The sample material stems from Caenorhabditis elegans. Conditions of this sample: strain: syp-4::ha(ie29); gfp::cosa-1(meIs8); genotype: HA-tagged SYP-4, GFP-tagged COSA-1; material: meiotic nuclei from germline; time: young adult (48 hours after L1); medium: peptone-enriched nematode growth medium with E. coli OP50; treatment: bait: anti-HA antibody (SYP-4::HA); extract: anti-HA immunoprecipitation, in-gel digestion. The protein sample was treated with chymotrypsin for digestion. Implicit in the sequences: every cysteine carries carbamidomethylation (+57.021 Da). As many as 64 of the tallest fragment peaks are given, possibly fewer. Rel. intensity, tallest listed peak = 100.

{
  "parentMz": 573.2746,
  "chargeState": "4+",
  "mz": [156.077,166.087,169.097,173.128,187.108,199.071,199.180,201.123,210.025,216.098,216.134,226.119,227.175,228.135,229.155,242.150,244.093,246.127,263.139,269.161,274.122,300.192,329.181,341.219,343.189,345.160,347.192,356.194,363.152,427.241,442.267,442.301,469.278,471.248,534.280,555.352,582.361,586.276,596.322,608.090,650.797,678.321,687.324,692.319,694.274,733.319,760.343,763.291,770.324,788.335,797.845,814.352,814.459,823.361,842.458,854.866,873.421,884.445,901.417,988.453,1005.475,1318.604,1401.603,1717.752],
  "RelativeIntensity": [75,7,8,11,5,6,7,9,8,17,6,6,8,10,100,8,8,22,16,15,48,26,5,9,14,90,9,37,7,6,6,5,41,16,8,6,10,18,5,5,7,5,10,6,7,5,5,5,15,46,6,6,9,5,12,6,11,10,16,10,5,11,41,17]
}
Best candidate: RWQDDSLSKSDM[+15.9949]ENIISIH
Certainty: 0.99
Chemical formula: C96H152N28O35S
Precursor error: -0.1 ppm
Bonds covered: 14 of 18
Protein: Probable holocytochrome-c-type synthase (cchl-1, P53703)
Location: 125-143
Taxon: Caenorhabditis elegans
Measured neutral mass: 2289.069 Da
Order not fixed by the main ion series: R1-W2, D5-S6, K9-D11
Peak labels:
156.077: y1+
269.161: y2+
341.219: internal-NII
343.189: b2+
356.194: y3+
469.278: y4+
471.248: b3+
582.361: y5+
586.276: b4+
650.797: b11-H2O++
733.319: b12++
760.343: a6+
770.324: b6-H2O+
788.335: b6+
797.845: b13++
854.866: b14++
873.421: a7+
901.417: b7+
988.453: b8+
1318.604: b11+